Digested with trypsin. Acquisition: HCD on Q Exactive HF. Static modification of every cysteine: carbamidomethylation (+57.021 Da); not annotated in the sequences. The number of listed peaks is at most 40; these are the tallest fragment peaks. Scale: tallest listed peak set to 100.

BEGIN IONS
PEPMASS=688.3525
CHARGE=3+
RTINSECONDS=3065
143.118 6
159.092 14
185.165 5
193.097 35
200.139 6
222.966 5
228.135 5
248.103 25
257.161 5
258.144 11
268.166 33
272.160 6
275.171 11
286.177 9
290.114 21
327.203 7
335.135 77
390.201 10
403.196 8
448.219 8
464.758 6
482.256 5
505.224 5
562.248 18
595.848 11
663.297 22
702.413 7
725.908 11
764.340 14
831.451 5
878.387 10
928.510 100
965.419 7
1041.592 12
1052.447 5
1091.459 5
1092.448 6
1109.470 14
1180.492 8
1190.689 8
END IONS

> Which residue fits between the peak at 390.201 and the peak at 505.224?
For a gap of 115.023, the match is aspartate (D), with residue mass 115.027.

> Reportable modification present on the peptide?
No, none to report.

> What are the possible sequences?
ATLVNLTGLAGSSNTTGDDQK
Match probability: 90%

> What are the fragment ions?
257.16: y2-18, 258.14: y2-17, 268.17: b3-18, 272.16: int. LTG, 275.17: y2, 286.18: b3, 327.20: int. LVN, 390.20: y3, 482.26: b5-17, 505.22: y4, 562.25: y5, 663.30: y6, 764.34: y7, 878.39: y8, 965.42: y9, 1052.45: y10, 1091.46: y11-18, 1092.45: y11-17, 1109.47: y11, 1180.49: y12

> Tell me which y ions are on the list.
y2, y3, y4, y5, y6, y7, y8, y9, y10, y11 and y12.